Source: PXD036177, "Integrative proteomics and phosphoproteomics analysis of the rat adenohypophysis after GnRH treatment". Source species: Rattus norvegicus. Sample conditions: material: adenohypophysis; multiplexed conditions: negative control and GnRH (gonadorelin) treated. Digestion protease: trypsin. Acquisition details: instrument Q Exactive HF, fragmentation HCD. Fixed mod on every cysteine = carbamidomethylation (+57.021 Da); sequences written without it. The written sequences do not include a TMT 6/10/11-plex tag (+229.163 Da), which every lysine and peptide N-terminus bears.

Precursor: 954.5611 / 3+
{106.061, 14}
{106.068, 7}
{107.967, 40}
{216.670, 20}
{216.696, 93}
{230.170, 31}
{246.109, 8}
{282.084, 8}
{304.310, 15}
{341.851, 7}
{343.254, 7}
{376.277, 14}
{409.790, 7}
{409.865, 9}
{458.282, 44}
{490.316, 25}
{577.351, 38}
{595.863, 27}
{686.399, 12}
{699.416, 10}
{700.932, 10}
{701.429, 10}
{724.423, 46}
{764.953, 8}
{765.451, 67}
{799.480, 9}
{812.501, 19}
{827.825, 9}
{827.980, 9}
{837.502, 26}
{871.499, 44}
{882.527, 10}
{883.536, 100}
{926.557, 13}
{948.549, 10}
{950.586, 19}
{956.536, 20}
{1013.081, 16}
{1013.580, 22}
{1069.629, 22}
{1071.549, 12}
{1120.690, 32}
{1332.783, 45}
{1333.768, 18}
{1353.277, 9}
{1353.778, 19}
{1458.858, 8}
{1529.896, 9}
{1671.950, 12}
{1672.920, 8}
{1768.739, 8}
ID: LDVEFKPLEPDGILLFSGGK (prob. 99%)
Calculated monoisotopic mass: 2860.6559 Da | Error: +2.0 ppm | Neutral mass: 2860.661 Da
What each peak is: 376.28 = y(1), 490.32 = y(3), 577.35 = y(4), 724.42 = y(5), 837.50 = y(6), 950.59 = y(7), 1120.69 = y(9), 1332.78 = y(11), 1671.95 = y(14), 343.25 = b(1), 458.28 = b(2), 686.40 = b(4), 595.86 = b(6)^2, 700.93 = b(8)^2, 1529.90 = b(9), 765.45 = b(9)^2, 871.50 = b(11)^2, 956.54 = b(13)^2, 1013.08 = b(14)^2, 1069.63 = b(15)^2, 948.55 = p-H2O^3, 230.17 = whole tag, 701.43 = b(8)^2 13C, 1013.58 = b(14)^2 13C